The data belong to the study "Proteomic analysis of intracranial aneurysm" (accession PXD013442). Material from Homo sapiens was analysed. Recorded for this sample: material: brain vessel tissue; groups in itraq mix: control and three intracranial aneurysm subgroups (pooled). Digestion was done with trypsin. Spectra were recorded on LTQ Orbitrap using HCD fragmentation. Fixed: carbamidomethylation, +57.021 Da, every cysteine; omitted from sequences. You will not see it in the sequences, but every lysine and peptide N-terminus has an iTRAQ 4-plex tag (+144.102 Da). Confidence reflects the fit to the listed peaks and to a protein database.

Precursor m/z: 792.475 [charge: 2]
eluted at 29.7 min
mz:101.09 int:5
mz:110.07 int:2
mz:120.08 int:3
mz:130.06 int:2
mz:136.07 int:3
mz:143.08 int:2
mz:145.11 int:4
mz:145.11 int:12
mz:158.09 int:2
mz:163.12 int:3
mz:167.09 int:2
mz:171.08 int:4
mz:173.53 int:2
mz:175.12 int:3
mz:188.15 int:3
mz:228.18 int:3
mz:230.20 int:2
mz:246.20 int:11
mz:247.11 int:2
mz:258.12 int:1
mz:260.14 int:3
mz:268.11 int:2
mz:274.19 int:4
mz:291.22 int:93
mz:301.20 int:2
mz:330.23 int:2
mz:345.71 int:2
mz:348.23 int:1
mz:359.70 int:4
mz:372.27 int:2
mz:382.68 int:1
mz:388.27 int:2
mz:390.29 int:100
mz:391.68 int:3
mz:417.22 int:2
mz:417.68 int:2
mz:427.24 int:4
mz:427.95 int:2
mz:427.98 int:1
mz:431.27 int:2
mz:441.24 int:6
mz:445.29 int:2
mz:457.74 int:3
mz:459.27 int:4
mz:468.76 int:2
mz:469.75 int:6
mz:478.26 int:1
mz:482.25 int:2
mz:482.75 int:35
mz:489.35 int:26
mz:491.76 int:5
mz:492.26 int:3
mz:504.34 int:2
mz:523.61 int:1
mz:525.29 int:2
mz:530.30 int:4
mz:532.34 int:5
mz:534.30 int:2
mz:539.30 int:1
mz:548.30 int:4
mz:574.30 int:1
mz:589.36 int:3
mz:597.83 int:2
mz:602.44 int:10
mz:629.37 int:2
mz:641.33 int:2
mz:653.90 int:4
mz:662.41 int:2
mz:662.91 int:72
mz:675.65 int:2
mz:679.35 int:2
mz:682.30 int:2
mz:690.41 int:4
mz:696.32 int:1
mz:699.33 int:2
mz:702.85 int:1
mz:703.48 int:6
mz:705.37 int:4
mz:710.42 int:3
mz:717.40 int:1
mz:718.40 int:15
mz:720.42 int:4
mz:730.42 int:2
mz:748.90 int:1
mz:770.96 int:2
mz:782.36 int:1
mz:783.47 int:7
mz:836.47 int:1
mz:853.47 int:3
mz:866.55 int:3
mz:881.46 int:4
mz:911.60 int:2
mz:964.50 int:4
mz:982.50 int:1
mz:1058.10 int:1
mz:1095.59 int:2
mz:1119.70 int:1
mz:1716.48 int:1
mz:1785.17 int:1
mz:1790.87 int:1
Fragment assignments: 390.29 y2, 291.22 y1, 662.91 y9²⁺, 482.75 b6-H2O²⁺, 489.35 y3, 718.40 b4, 602.44 y4, 783.47 precursor-H2O²⁺, 703.48 y5, 441.24 b5²⁺, 532.34 b2, 491.76 b6²⁺, 274.19 y1-NH3, 459.27 int KGE, 548.30 b7²⁺, 690.41 a4, 653.90 y9-H2O²⁺, 881.46 b5, 964.50 b6-H2O, 136.07 Imm-Y, 260.14 b1, 866.55 y6, 589.36 b3, 853.47 a5, 372.27 y2-H2O, 1095.59 b7, 504.34 a2, 597.83 b8²⁺, 330.23 int KG, 982.50 b6, 539.30 b7-H2O²⁺
Candidate peptides:
1. DKGEYTLVVK (very high)
PTMs: only the fixed ones
Intensity explained: 72%
Bond coverage: 9 of 9
Protein: Filamin-A (FLNA, P21333)
Residues: 2622-2631
Taxon: Homo sapiens
Measured neutral mass: 1582.935 Da